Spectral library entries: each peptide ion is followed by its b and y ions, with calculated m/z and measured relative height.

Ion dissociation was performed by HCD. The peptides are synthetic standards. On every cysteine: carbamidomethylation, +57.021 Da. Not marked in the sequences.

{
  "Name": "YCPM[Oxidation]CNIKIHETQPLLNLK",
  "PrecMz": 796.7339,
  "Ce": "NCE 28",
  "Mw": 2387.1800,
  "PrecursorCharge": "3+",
  "msms": [[147.113,3,"y1"],[260.197,5,"y2"],[324.101,45,"b2"],[374.240,2,"y3"],[487.324,2,"y4"],[596.838,6,"y10^2+"],[717.427,2,"y12^2+"],[911.006,9,"y15^2+"],[926.567,7,"y8"],[984.524,2,"y16^2+"],[1033.050,100,"y17^2+"],[1055.609,6,"y9"],[1192.668,6,"y10"]]
}

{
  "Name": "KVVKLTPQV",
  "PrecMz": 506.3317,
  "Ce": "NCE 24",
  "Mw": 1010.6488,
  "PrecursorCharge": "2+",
  "msms": [[118.086,4,"y1"],[228.171,12,"b2"],[246.145,5,"y2"],[327.239,9,"b3"],[343.198,53,"y3"],[383.763,4,"b7^2+"],[444.245,20,"y4"],[447.792,100,"b8^2+"],[455.334,6,"b4"],[557.329,2,"y5"],[568.418,14,"b5"],[669.466,29,"b6"],[685.424,8,"y6"],[784.493,38,"y7"],[883.561,30,"y8"],[894.577,6,"b8"]]
}

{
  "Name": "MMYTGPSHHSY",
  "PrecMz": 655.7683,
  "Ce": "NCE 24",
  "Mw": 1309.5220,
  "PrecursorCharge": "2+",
  "msms": [[182.081,6,"y1"],[263.088,81,"b2"],[269.113,14,"y2"],[392.672,4,"y7^2+"],[406.172,8,"y3"],[426.152,36,"b3"],[443.196,12,"y8^2+"],[521.715,7,"b9^2+"],[524.728,100,"y9^2+"],[527.199,24,"b4"],[543.231,7,"y4"],[565.231,35,"b10^2+"],[584.221,10,"b5"],[590.248,35,"y10^2+"],[727.316,43,"y6"],[784.337,87,"y7"],[885.385,87,"y8"],[905.364,5,"b8"],[1042.423,10,"b9"],[1048.448,100,"y9"],[1179.489,15,"y10"]]
}

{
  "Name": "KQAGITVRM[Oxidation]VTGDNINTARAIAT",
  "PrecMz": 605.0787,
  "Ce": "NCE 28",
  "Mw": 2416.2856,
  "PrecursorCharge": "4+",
  "msms": [[120.066,27,"y1"],[191.103,15,"y2"],[257.161,1,"b2"],[300.179,1,"b6^2+"],[304.187,1,"y3"],[328.198,1,"b3"],[352.208,1,"y7^2+"],[401.229,2,"b11^3+"],[409.230,1,"y8^2+"],[427.764,1,"b8^2+"],[458.578,1,"b13^3+"],[496.593,2,"b14^3+"],[498.303,2,"b5"],[501.282,1,"b9^2+"],[531.325,3,"y5"],[534.287,5,"b15^3+"],[550.816,8,"b10^2+"],[599.351,1,"b6"],[601.340,15,"b11^2+"],[602.362,12,"y6"],[605.984,3,"b17^3+"],[629.850,4,"b12^2+"],[678.365,1,"y19^3+"],[681.697,3,"b19^3+"],[687.364,18,"b13^2+"],[703.410,15,"y7"],[705.376,21,"b20^3+"],[743.071,37,"b21^3+"],[744.385,100,"b14^2+"],[766.750,33,"b22^3+"],[800.927,13,"b15^2+"],[817.453,33,"y8"],[857.949,3,"b16^2+"],[1022.042,1,"b19^2+"]]
}